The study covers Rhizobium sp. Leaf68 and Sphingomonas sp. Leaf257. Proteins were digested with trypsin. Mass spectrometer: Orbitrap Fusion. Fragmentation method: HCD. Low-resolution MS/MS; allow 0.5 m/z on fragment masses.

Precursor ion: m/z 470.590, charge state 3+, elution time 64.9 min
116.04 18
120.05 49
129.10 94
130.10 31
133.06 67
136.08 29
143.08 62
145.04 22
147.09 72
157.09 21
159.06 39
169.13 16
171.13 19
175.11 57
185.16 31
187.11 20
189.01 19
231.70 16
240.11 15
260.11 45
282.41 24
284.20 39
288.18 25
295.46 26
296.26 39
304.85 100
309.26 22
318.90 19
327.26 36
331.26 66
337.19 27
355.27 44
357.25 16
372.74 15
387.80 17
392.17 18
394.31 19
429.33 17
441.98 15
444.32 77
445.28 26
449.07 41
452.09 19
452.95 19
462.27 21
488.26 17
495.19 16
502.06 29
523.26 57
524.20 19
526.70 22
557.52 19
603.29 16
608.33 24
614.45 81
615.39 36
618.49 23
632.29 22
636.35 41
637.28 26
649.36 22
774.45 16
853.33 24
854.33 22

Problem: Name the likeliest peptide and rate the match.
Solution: AGAHGELC[Carbamidomethyl]GILAIK (confident)

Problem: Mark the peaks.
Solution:
mz,ion
129.10,b2
614.45,y6
444.32,y4
147.09,y1
331.26,y3
523.26,b6
260.11,y2
636.35,b7
615.39,y6 iso1
337.19,b4
445.28,y4 iso1
853.33,b9
632.29,b13²⁺ or y12-H2O²⁺
394.31,b5
318.90,b7²⁺
557.52,y5
524.20,b6 iso1
387.80,y7²⁺
169.13,b4²⁺
774.45,y7

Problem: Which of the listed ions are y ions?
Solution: y1, y2, y3, y4, y5, y6 and y7.

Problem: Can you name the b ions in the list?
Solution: b2, b4, b5, b6, b7 and b9.

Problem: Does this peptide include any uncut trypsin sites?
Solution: There are none.